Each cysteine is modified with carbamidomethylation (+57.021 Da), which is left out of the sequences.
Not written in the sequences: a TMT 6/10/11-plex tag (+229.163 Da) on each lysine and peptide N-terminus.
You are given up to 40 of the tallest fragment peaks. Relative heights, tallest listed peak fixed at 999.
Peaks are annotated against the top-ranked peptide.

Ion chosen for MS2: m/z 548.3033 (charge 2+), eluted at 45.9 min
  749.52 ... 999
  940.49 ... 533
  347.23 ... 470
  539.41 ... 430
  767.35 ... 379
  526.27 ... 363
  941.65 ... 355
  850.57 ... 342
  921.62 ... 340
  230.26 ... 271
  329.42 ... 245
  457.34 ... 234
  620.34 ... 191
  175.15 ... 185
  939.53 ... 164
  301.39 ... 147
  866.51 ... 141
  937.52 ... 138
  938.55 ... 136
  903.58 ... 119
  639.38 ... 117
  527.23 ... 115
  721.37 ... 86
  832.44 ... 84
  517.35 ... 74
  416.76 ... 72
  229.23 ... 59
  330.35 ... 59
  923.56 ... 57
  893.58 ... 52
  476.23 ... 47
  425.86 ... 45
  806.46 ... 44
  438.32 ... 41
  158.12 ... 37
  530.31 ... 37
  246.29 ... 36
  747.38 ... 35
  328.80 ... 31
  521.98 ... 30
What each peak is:
749.52  b4
347.23  y3
539.41  precursor-H2O^2+
767.35  y6
850.57  b5
921.62  b6
329.42  b1
457.34  b2
620.34  b3
175.15  y1
301.39  a1
903.58  b6-H2O
639.38  y5
721.37  a4
832.44  b5-H2O
229.23  y2-NH3
893.58  a6
476.23  y4
158.12  y1-NH3
246.29  y2
Peptide: VQYETAR
Assignment confidence: 99%
Modified residues: only the fixed ones | Molecular formula: C45[13C]4H79N12[15N]O15 | Calculated mass: 1094.5923 Da | Precursor mass error: -0.2 ppm | Share of listed intensity explained: 63% | Bonds covered: 6 of 6 | Taxon: Paratrimastix pyriformis

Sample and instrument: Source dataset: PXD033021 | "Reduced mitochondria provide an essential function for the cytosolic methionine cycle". The sample material stems from Paratrimastix pyriformis. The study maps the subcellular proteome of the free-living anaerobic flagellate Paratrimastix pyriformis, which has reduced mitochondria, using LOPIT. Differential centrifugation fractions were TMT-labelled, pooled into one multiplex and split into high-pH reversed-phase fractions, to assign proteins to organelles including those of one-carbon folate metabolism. The sample: material: cells; tmt channels: differential centrifugation subcellular fractions (LOPIT). Digestion enzyme: trypsin. MS instrument: Orbitrap Fusion | fragmentation: CID. Fragment tolerance: 0.5 m/z.